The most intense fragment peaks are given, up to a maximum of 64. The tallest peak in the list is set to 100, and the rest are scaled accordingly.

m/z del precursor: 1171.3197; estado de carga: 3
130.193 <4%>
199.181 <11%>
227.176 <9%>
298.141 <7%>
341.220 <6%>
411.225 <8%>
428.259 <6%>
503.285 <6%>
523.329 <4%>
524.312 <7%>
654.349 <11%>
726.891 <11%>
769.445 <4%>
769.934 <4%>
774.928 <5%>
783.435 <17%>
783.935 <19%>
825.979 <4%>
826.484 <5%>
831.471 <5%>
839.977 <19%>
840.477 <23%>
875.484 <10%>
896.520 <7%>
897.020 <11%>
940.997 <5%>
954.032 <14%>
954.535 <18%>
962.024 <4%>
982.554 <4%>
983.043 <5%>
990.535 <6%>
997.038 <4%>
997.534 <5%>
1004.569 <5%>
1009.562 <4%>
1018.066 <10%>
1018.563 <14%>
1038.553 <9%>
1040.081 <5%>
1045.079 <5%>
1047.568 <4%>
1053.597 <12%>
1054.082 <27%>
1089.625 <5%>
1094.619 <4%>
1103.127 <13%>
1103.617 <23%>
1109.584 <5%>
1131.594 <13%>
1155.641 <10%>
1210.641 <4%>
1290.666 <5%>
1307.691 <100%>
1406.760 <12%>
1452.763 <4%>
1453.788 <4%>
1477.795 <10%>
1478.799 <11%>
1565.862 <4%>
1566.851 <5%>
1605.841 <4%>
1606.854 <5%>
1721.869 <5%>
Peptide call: LINSLKKDNEPAEILIDGAAVPTAYGTTIENLK, 90%
PTMs: none; Formula: C156H259N39O52; Precursor error: +15.7 ppm; Intensity explained: 67%; From protein: Rubrerythrin (MMP0633, Q6LZJ4); Protein's organism: Methanococcus maripaludis; Observed mass: 3510.937 Da
Assigned peaks:
199.18	a2+
227.18	b2+
298.14	int EPA
341.22	b3+
411.23	b4-NH3+
503.29	y4+
523.33	b5-H2O+
524.31	b5-NH3+
654.35	y12++
726.89	b13++
774.93	y15++
783.44	b14++
783.94	b14++ M+1
831.47	b15-NH3++
839.98	b15++
840.48	b15++ M+1
875.48	y8+
896.52	b16++
897.02	b16++ M+1
954.03	b17++
954.54	b17++ M+1
1018.07	b19++
1018.56	b19++ M+1
1038.55	y9+
1109.58	y10+
1155.64	b10+
1210.64	y11+
1290.67	y12-NH3+
1307.69	y12+
1406.76	y13+
1477.80	y14+
1478.80	y14+ M+1
1565.86	b14+

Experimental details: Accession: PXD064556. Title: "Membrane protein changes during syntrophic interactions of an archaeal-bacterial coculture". The study's record names Nitratidesulfovibrio vulgaris str. Hildenborough and Methanococcus maripaludis S2. Proteins were cut into peptides with trypsin. The instrument in this experiment was Orbitrap Exploris 480; ions were fragmented by HCD.